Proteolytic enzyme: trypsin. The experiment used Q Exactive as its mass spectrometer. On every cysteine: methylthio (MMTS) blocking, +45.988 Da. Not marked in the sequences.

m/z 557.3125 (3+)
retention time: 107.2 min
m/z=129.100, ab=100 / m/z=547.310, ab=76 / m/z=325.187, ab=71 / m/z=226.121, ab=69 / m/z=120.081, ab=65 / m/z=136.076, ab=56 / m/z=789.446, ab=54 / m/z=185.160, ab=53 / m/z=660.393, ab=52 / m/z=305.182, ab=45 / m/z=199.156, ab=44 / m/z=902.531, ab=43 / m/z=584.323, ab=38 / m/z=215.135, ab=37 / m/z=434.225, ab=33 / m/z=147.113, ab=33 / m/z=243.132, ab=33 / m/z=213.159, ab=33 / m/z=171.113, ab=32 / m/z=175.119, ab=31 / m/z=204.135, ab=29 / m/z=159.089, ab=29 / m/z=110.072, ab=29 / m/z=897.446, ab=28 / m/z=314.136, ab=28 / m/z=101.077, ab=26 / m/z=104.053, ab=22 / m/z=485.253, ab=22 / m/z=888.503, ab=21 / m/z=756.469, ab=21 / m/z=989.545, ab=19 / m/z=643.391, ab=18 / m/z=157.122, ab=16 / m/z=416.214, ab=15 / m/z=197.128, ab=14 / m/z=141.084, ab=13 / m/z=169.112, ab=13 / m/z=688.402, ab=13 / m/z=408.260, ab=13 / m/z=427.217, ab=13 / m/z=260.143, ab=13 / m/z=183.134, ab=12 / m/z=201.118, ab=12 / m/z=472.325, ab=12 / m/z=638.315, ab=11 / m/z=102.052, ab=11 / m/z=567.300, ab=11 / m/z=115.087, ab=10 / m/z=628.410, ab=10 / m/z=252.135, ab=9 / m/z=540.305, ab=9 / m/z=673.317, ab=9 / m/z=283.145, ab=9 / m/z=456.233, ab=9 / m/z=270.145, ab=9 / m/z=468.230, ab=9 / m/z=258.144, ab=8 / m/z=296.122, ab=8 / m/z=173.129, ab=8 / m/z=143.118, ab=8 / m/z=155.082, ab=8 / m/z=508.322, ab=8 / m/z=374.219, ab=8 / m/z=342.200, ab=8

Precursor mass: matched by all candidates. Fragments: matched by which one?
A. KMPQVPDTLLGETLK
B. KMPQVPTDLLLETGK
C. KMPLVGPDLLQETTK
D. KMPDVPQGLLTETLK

B, i.e. KMPQVPTDLLLETGK. Matched ions (b and y): 9 for A, 13 for B, 2 for C and 4 for D.

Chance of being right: 99%
Fragment matches: y1 (147.11), y2 (204.14), y3 (305.18), y4 (434.23), y5 (547.31), y6 (660.39), y8 (888.50), y9 (989.55), b2 (260.14), b4 (485.25), b4++ (243.13), b5 (584.32), b8 (897.45), y4-H2O (416.21), b4-NH3 (468.23), b5-NH3 (567.30), internal PTD-H2O (296.12), internal PTD (314.14), internal PQV (325.19), internal DLL (342.20), internal PTDL (427.22), internal PTDLL (540.31), internal PQVPTD (638.32), Imm-M (104.05)